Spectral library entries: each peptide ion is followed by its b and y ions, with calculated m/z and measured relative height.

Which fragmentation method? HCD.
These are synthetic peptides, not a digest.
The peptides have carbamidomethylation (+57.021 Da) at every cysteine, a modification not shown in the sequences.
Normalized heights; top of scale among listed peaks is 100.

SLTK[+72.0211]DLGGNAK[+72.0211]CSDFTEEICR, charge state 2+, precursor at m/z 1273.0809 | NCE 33
175.119 | 72 (y1)
201.123 | 44 (b2)
302.171 | 65 (b3)
502.287 | 22 (b4)
617.314 | 79 (b5)
1029.521 | 36 (b10)
1591.727 | 27 (b14)
1701.721 | 100 (y13)
1815.764 | 58 (y15)
2043.875 | 23 (y17)

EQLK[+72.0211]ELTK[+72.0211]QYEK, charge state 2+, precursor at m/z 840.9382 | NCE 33
147.113 | 18 (y1)
258.108 | 48 (b2)
276.155 | 11 (y2)
371.193 | 13 (b3)
439.219 | 29 (y3)
567.277 | 29 (y4)
571.309 | 5 (b4)
655.846 | 4 (y9++)
700.351 | 4 (b5)
767.393 | 30 (y5)
868.441 | 60 (y6)
981.525 | 66 (y7)
1110.568 | 100 (y8)
1310.684 | 53 (y9)
1423.768 | 27 (y10)

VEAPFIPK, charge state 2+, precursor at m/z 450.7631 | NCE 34
147.113 | 26 (y1)
229.118 | 66 (b2)
244.166 | 100 (y2)
300.155 | 3 (b3)
301.189 | 14 (y5++)
336.708 | 2 (y6++)
357.250 | 12 (y3)
504.318 | 5 (y4)
601.371 | 18 (y5)
672.408 | 25 (y6)
801.451 | 9 (y7)